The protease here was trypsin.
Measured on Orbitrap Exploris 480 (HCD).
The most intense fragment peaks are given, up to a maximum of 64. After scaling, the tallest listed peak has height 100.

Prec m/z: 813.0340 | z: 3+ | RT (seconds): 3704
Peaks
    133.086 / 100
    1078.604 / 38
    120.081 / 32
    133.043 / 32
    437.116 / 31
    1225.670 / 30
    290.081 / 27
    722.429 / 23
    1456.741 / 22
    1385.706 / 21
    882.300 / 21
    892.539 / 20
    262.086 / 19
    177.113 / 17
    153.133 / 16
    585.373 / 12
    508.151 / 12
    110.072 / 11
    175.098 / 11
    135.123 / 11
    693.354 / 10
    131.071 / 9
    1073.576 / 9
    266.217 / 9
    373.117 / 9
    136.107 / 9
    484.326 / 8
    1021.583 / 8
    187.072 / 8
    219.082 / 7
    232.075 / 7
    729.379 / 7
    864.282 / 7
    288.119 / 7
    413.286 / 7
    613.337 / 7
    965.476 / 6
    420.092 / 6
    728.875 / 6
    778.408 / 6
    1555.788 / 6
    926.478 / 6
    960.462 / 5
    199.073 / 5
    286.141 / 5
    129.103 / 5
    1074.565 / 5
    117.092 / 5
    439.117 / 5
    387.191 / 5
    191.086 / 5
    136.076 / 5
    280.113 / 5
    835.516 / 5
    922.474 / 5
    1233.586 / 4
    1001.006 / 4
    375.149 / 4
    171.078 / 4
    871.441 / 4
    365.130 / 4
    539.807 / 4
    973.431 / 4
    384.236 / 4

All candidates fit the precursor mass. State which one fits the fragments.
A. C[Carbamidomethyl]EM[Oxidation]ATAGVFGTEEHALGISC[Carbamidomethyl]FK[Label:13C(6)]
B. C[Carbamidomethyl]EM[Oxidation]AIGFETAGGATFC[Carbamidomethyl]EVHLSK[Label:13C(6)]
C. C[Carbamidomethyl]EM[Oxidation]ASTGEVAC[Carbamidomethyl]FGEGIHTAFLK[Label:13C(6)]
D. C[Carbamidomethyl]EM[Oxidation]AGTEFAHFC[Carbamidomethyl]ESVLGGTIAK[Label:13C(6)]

C fits best. Matching b and y ions: 6 for A, 6 for B, 26 for C and 6 for D.

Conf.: confident
Peak annotations: immonium H 110.072 | immonium F 120.081 | a1 133.043 | y1-H2O 135.123 | y1-NH3 136.107 | y1 153.133 | int GE 187.072 | int M[Oxidation]A-CO 191.086 | int M[Oxidation]A 219.082 | int AC[Carbamidomethyl] 232.075 | a2 262.086 | y2 266.217 | int GEV 286.141 | int TGE 288.119 | b2 290.081 | int C[Carbamidomethyl]FG 365.130 | b3-CH4SO 373.117 | int STGE 375.149 | int TGEV 387.191 | y3 413.286 | b3 437.116 | y4 484.326 | b4 508.151 | y10++ 539.807 | y5 585.373 | y11++ 613.337 | y12++ 693.354 | y6 722.429 | y13++ 728.875 | y13++ iso1 729.379 | y14++ 778.408 | y7 835.516 | b8-H2O 864.282 | y16++ 871.441 | b8 882.300 | y8 892.539 | y18++ 965.476 | y19++ 1001.006 | y9 1021.583 | y10 1078.604 | y11 1225.670 | y12 1385.706 | y13 1456.741 | y14 1555.788